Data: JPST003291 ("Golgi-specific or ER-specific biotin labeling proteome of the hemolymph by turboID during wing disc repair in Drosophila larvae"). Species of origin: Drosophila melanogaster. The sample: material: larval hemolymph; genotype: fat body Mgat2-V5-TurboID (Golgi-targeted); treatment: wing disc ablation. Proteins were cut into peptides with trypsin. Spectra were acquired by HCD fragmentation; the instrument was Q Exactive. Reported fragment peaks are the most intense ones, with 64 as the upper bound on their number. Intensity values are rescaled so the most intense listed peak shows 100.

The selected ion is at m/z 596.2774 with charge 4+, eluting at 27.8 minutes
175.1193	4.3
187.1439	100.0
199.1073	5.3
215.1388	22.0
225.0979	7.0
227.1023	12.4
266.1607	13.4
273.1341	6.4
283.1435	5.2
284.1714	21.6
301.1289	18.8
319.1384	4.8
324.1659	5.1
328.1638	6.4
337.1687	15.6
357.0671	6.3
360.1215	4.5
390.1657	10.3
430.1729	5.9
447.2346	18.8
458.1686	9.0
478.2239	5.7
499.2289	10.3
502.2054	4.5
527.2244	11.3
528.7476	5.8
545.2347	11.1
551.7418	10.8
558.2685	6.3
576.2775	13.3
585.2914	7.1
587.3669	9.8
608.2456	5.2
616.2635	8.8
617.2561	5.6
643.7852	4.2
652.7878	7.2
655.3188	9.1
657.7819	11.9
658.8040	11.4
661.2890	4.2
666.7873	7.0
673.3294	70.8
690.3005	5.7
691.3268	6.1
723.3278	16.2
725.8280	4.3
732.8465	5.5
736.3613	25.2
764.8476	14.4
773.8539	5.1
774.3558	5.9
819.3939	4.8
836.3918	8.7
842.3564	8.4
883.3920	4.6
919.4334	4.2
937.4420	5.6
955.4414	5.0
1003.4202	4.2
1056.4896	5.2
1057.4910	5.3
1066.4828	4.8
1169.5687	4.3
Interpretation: TIVSHYW(+31.99)HLM(+15.99)ETYPEYHK [moderate]
Fragment assignments:
175.1193	4.3 n/a
187.1439	100.0 a2
199.1073	5.3 int. PE-CO
215.1388	22.0 b2
225.0979	7.0 int. SH
227.1023	12.4 int. PE
266.1607	13.4 y2-H2O
273.1341	6.4 int. HY-CO
283.1435	5.2 n/a
284.1714	21.6 y2
301.1289	18.8 int. HY
319.1384	4.8 n/a
324.1659	5.1 int. VSH
328.1638	6.4 y5-H2O²⁺
337.1687	15.6 y5²⁺
357.0671	6.3 n/a
360.1215	4.5 n/a
390.1657	10.3 int. LM(+15.99)E
430.1729	5.9 int. EYH
447.2346	18.8 y3
458.1686	9.0 n/a
478.2239	5.7 n/a
499.2289	10.3 n/a
502.2054	4.5 n/a
527.2244	11.3 int. HLM(+15.99)E
528.7476	5.8 b8²⁺
545.2347	11.1 n/a
551.7418	10.8 n/a
558.2685	6.3 y4-H2O
576.2775	13.3 y4
585.2914	7.1 b9²⁺
587.3669	9.8 n/a
608.2456	5.2 n/a
616.2635	8.8 n/a
617.2561	5.6 n/a
643.7852	4.2 n/a
652.7878	7.2 n/a
655.3188	9.1 y5-H2O
657.7819	11.9 n/a
658.8040	11.4 b10²⁺
661.2890	4.2 y14³⁺
666.7873	7.0 n/a
673.3294	70.8 y5
690.3005	5.7 y15³⁺
691.3268	6.1 n/a
723.3278	16.2 b11²⁺
725.8280	4.3 n/a
732.8465	5.5 n/a
736.3613	25.2 n/a
764.8476	14.4 b12-H2O²⁺
773.8539	5.1 b12²⁺
774.3558	5.9 b12²⁺ 13C
819.3939	4.8 n/a
836.3918	8.7 y6
842.3564	8.4 n/a
883.3920	4.6 n/a
919.4334	4.2 b7
937.4420	5.6 y7
955.4414	5.0 n/a
1003.4202	4.2 n/a
1056.4896	5.2 b8
1057.4910	5.3 b8 13C
1066.4828	4.8 y8
1169.5687	4.3 b9